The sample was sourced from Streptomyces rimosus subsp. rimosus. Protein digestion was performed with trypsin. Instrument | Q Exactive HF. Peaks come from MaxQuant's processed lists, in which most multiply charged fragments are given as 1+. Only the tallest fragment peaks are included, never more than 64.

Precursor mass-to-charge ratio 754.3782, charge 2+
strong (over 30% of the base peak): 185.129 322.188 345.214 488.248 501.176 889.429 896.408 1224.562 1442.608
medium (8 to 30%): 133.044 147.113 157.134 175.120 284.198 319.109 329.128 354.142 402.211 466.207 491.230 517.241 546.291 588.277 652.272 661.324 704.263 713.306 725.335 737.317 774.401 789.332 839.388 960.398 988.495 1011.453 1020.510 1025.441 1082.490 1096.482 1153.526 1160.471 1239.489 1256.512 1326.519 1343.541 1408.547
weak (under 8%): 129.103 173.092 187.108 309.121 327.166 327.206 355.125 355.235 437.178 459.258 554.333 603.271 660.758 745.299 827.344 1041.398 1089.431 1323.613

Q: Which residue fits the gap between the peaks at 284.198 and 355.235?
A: Here the gap is 71.037, a match for alanine (A) with its residue mass of 71.037.

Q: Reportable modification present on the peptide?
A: No, none to report.

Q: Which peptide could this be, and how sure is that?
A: {"ALVAAADGHVDPSER": 0.99}

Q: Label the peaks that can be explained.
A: 175.12 = y1 +R | 488.25 = y4 +PSE | 603.27 = y5 +D | 1011.45 = y9 | 1082.49 = y10 +A | 1153.53 = y11 +A | 1224.56 = y12 +A | 185.13 = b2 +AL | 284.20 = b3 +V | 355.24 = b4 +A | 1020.51 = b11 | 157.13 = a2

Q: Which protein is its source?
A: Tellurite resistance protein TerB (SRIMR7_20440, A0ABY3Z327), residues 39 to 53.